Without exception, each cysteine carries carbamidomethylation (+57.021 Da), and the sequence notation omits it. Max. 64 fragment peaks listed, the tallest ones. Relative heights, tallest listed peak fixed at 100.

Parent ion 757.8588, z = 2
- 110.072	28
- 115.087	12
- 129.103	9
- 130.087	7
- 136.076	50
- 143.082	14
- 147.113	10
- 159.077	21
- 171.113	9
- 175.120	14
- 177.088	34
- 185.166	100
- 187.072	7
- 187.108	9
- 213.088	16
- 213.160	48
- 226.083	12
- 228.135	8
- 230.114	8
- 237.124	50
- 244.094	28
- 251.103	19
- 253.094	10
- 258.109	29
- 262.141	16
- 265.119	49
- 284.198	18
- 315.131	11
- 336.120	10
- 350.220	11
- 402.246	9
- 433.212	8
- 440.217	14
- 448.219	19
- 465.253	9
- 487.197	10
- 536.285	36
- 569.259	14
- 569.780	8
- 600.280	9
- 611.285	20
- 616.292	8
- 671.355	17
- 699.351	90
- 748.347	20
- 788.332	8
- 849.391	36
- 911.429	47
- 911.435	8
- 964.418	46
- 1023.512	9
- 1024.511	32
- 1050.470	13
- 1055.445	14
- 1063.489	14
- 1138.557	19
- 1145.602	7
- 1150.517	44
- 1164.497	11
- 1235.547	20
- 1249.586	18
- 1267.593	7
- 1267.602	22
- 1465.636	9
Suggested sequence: VLHDAYPDLNEASA
Assignment confidence: secure, 99%
Other possibilities: none in contention
Chemical formula: C66H99N17O24 | Error: -1.2 ppm | Share of listed intensity explained: 54% | Organism: Streptomyces rimosus | Precursor neutral mass: 1513.703 Da | Peptide ends: one end was not made by the enzyme
Peak labels: y2 at 177.088, y10 at 1050.470, b2 at 213.160, b3 at 350.220, b4 at 465.253, b5 at 536.285, b6 at 699.351, b8 at 911.429, b9 at 1024.511, b10 at 1138.557, b10^2 at 569.780, b11 at 1267.593, y2-H2O at 159.077, y3-H2O at 230.114, b11-H2O at 1249.586, a2 at 185.166, a6 at 671.355, int DA at 187.072, int PD at 213.088, int NE-H2O at 226.083, int LN at 228.135, int NE at 244.094, int HD at 253.094, int NEA at 315.131, int PDLN at 440.217, int HDAY at 487.197, int PDLNE at 569.259, immonium H at 110.072, immonium Y at 136.076

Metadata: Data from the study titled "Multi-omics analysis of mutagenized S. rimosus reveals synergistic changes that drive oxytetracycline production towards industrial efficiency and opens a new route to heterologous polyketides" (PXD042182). Taxonomy: Streptomyces rimosus subsp. rimosus. The sample: material: cells. Digestion protease: trypsin. The instrument in this experiment was Q Exactive HF. These are deconvoluted peaks, so an ion of higher charge, the precursor included, can appear at its 1+ m/z.